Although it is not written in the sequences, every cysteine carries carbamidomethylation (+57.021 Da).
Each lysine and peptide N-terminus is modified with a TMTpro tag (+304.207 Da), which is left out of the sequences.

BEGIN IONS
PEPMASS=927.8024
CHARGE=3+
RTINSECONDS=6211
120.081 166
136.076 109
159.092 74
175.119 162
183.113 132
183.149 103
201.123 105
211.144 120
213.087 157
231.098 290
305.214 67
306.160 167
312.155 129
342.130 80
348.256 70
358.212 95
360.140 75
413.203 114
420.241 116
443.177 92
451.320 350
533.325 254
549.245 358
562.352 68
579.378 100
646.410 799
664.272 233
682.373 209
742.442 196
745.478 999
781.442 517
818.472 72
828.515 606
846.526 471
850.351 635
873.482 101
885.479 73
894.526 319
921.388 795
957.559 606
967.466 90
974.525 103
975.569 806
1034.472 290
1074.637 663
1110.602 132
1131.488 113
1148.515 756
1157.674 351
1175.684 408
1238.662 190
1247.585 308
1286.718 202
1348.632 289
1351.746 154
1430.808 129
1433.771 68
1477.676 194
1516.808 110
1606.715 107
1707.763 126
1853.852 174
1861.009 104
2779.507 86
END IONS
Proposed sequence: DLIVTEVTEETVNLAWDNEMR [high, 99%]
Modified residues: only the fixed ones | Calculated mass: 2780.3863 Da | Mass error: -0.3 ppm | Matched intensity: 75% | Backbone bonds with an ion: 19 of 20 | Neutral mass: 2780.385 Da | Order not fixed by the main ion series: N18-E19
Marked peaks: 175.119 (y1), 306.160 (y2), 549.245 (y4), 664.272 (y5), 850.351 (y6), 921.388 (y7), 1034.472 (y8), 1148.515 (y9), 1247.585 (y10), 1348.632 (y11), 1477.676 (y12), 1606.715 (y13), 1707.763 (y14), 420.241 (b1), 533.325 (b2), 646.410 (b3), 745.478 (b4), 846.526 (b5), 975.569 (b6), 1074.637 (b7), 1175.684 (b8), 1433.771 (b10), 1861.009 (b14), 1131.488 (y9-NH3), 828.515 (b5-H2O), 957.559 (b6-H2O), 1157.674 (b8-H2O), 1286.718 (b9-H2O), 1516.808 (b11-H2O), 183.113 (int. VT-H2O), 201.123 (int. VT), 213.087 (int. TE-H2O), 231.098 (int. TE), 342.130 (int. TEE-H2O), 360.140 (int. TEE), 159.092 (imm(W)), 305.214 (whole tag)

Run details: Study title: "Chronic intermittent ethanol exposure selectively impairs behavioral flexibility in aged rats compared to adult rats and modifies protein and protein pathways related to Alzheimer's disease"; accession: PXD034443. The sample analysed here came from Rattus norvegicus. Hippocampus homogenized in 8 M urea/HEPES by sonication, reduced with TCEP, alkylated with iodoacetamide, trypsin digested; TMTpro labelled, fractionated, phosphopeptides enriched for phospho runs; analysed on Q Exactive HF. Experimental condition: material: hippocampus; time: young adult (8 weeks old at start); tmt mix: ethanol gavage and water gavage rats; fraction: 14. Protease for the digest: trypsin. The experiment used Q Exactive HF as its mass spectrometer.